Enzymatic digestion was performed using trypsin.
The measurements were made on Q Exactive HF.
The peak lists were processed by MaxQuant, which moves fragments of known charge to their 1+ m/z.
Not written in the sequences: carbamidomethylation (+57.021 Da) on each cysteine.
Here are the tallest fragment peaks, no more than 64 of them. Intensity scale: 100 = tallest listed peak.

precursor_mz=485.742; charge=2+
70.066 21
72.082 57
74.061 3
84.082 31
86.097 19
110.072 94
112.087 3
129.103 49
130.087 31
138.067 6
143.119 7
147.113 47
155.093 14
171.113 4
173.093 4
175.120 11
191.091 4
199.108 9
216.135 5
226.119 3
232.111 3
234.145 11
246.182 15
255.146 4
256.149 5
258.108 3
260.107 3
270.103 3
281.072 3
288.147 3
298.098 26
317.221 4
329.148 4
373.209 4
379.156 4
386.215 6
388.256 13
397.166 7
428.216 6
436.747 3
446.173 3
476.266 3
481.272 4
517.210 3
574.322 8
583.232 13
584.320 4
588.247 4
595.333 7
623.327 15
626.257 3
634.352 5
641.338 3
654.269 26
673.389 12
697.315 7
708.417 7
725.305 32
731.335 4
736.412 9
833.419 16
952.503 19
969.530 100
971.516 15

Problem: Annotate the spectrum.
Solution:
y1 +K	147.11
y2 +V	246.18
y3 +A	317.22
y4 +A	388.26
y6 +AD	574.32
y7 +V	673.39
y8 +C	833.42
b2 +HC	298.10
b3 +V	397.17
b5 +AD	583.23
b6 +A	654.27
b7 +A	725.31
y1-18	129.10
y1-17	130.09
b3-18	379.16
a2	270.10
a7	697.32
int. VA-28	143.12
int. VA	171.11
int. CV-28	232.11
int. ADA	258.11
int. CV	260.11
int. ADAA	329.15
int. CVAD	446.17
immonium V	72.08
immonium K-17	84.08
immonium H	110.07

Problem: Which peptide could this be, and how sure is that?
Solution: HCVADAAVK
Confidence: very strong

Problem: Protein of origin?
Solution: Copper-sensing transcriptional repressor CsoR (csoR, A0ABY3Z2Q6), residues 103 to 111.

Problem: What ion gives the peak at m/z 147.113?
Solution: Peak at m/z 147.113, assigned y1: the last residue (K), charge 1+.